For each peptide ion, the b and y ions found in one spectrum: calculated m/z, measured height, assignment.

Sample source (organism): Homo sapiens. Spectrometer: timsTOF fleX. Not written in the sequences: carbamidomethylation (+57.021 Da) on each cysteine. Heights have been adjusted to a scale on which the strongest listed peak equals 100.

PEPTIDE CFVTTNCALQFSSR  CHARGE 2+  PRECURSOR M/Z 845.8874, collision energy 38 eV
609.270 100 b5
808.431 8 y7
954.381 34 b8
968.462 77 y8
1067.465 27 b9
1082.505 47 y9
1195.523 21 b10

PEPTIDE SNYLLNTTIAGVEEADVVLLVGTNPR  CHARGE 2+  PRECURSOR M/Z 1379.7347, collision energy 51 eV
487.262 29 y4
705.357 13 b6
806.404 8 b7
869.520 65 y8
907.452 21 b8
968.589 40 y9
1020.536 45 b9
1067.657 24 y10
1091.573 100 b10
1148.595 33 b11
1182.684 6 y11
1382.764 28 y13

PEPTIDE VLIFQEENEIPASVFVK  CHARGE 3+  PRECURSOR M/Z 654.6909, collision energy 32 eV
747.440 33 y7
859.456 100 b7
860.524 41 y8
973.499 53 b8
989.567 27 y9
1102.542 63 b9
1103.609 48 y10

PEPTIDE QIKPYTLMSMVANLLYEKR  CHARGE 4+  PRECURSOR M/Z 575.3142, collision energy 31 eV
821.488 61 y6
834.944 72 y14^2
844.493 15 b7
916.476 54 y15^2
935.531 100 y7
965.002 49 y16^2
1006.568 91 y8
1105.636 33 y9

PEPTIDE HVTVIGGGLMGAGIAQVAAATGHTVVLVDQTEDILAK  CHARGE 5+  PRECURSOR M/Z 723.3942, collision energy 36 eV
721.399 5 b8
789.435 5 y7
834.483 27 b9
840.962 15 y15^2
852.467 25 b19^2
869.473 34 y16^2
917.494 31 y8
919.997 35 y17^2
938.509 22 b21^2
955.515 86 y18^2
965.524 46 b10
991.034 45 y19^2
1022.545 43 b11
1026.552 100 y20^2
1032.521 25 y9
1035.549 26 b23^2
1076.086 35 y21^2
1086.073 13 b24^2
1093.582 23 b12
1131.589 18 y10
1135.607 23 b25^2
1140.116 39 y22^2
1150.604 32 b13
1175.634 32 y23^2
1263.688 14 b14

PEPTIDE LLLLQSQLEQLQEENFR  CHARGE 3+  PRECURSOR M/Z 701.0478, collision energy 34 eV
909.577 58 b8
935.458 100 y7
1038.619 75 b9
1063.517 18 y8
1166.678 49 b10

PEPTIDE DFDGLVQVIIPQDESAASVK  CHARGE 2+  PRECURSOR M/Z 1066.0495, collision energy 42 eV
874.430 56 b8
987.515 72 b9
1031.500 100 y10
1100.599 59 b10
1144.584 79 y11
1257.668 74 y12

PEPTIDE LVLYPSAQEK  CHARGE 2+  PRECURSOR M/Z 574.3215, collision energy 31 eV
744.429 100 b7
822.399 15 y7
935.483 15 y8
1001.530 15 b9
1034.552 16 y9

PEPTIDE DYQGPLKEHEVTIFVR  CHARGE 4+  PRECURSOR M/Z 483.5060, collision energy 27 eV
599.280 52 b10^2
685.893 75 y11^2
734.420 95 y12^2
863.499 25 y7
931.452 27 b8
1000.557 100 y8
1068.511 27 b9
1129.600 10 y9
1197.553 10 b10
1257.695 53 y10

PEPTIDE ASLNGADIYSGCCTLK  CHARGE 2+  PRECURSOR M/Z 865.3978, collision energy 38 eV
905.436 10 b9
988.423 100 y8
992.468 52 b10
1101.507 25 y9
1344.592 80 y12

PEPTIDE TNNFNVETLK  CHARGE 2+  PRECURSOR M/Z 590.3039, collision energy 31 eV
591.252 31 b5
819.363 43 b7
850.467 5 y7
964.510 100 y8
1078.553 31 y9

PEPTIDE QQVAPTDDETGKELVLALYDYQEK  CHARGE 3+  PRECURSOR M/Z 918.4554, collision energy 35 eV
845.368 68 y6
954.999 27 b18^2
958.452 69 y7
1029.489 54 y8
1142.573 100 y9
1164.068 57 y20^2
1199.587 65 y21^2

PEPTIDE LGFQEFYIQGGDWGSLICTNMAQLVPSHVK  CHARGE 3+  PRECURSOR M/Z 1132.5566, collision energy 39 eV
885.414 93 b7
998.498 76 b8
1021.022 65 y18^2
1126.557 26 b9
1256.128 100 y23^2

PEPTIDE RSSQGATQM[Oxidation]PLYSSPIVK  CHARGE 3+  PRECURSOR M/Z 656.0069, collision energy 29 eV
816.396 14 b8
906.529 22 y8
963.431 29 b9
1003.582 100 y9
1150.618 59 y10